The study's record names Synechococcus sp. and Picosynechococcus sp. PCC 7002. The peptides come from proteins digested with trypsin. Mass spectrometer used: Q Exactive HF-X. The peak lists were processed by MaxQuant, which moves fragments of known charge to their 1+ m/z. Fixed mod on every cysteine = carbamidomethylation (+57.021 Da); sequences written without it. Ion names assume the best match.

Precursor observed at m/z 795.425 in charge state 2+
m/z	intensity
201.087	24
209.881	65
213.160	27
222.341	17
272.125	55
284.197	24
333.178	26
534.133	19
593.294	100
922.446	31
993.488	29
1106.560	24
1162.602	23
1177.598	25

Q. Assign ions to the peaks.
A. 201.087: int. AE, 213.160: b2, 272.125: int. AEA, 284.197: b3, 333.178: y3, 593.294: y5, 922.446: y8, 993.488: y9, 1106.560: y10, 1177.598: y11

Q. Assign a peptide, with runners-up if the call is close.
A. LVAEAIASLEPYGEK
How sure: 99%

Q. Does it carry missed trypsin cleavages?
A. Missed cleavages: none.

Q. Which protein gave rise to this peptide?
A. Geranylgeranyl pyrophosphate synthase (crtE, B1XJV9, Picosynechococcus sp.), residues 272 to 286.

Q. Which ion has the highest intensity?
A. The m/z 593.294 peak is y5, meaning the last 5 residues (PYGEK), charge 1+.

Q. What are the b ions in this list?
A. b2 and b3.